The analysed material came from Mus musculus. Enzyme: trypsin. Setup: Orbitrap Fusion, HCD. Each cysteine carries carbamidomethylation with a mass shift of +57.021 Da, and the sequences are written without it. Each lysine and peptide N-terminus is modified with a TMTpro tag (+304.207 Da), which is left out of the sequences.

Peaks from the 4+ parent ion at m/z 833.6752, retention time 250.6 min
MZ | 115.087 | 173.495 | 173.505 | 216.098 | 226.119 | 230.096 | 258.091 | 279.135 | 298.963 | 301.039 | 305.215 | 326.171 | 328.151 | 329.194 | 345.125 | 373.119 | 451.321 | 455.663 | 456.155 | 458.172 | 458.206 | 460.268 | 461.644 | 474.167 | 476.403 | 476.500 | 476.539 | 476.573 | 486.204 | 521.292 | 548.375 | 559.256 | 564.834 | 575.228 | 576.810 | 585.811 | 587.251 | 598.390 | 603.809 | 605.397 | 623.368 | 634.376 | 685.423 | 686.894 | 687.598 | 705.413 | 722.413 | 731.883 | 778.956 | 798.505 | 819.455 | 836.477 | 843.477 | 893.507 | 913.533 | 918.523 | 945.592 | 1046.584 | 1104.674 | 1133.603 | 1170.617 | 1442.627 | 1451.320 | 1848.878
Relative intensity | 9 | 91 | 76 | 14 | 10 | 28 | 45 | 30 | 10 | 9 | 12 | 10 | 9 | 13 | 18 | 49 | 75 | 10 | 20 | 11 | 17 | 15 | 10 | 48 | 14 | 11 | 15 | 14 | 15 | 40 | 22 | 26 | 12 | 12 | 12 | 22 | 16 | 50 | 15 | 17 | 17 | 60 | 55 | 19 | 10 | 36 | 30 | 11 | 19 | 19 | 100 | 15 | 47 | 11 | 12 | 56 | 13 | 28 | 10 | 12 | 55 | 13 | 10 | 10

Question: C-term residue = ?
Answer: Lysine, K.

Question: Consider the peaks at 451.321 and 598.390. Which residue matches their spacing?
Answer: Observed 147.069, residue mass 147.068, matched to phenylalanine (F).

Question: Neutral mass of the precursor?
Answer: Evaluating 4 × (m/z − 1.00728) gives 3330.672 Da.

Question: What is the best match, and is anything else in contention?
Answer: SEIANVQSGANSLPCSELPCDLSFK - very strong

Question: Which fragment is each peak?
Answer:
216.10: int. SGA
305.22: cleaved tag
345.13: int. PCS
373.12: int. PCD
451.32: y1
458.21: int. SLPC
474.17: int. PCSE
486.20: int. LPCD
521.29: b2
576.81: y7-H2O 2+
585.81: y7 2+
587.25: int. PCSEL
598.39: y2
634.38: b3
685.42: y3
705.41: b4
798.51: y4
819.46: b5
913.53: y5
918.52: b6
1046.58: b7
1170.62: y7

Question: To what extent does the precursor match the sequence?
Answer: The calculated m/z comes out at 833.6753, for an error of -0.1 ppm.